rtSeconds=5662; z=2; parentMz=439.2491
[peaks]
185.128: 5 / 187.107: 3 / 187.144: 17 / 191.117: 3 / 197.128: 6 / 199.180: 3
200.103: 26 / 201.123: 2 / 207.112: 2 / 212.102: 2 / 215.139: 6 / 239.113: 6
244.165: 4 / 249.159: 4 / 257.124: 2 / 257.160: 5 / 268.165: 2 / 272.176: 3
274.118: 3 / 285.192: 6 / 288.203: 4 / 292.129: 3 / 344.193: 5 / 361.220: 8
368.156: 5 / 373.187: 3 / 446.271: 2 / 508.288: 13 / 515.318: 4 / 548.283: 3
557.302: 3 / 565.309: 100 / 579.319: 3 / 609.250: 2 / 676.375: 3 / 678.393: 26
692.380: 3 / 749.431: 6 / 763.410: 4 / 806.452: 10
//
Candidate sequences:
1. AGAIGFSVR, probability 0.99
Modified residues: none
Chemical formula: C39H64N12O11
Precursor mass error: +2.2 ppm
Intensity explained: 67%
Source protein: Adenylylsulfate reductase, alpha subunit (apsA, Q8KE27)
Location: 206-214
Taxon: Chlorobaculum tepidum
Fragment assignments:
  565.309 y5
  678.393 y6
  200.103 b3
  508.288 y4
  806.452 y8
  361.220 y3
  749.431 y7
  344.193 y3-NH3
  185.128 internal-AI
  257.160 y2-NH3
  274.118 internal-GFS-H2O
  187.107 internal-SV
  292.129 internal-GFS
  548.283 y5-NH3

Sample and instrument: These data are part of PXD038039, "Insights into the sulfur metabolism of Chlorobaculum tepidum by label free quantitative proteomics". The sample was sourced from Chlorobaculum tepidum TLS. Experimental condition: material: whole cell lysate; time: 20 hours post incubation. Proteins were cut into peptides with trypsin. Fragmented by HCD.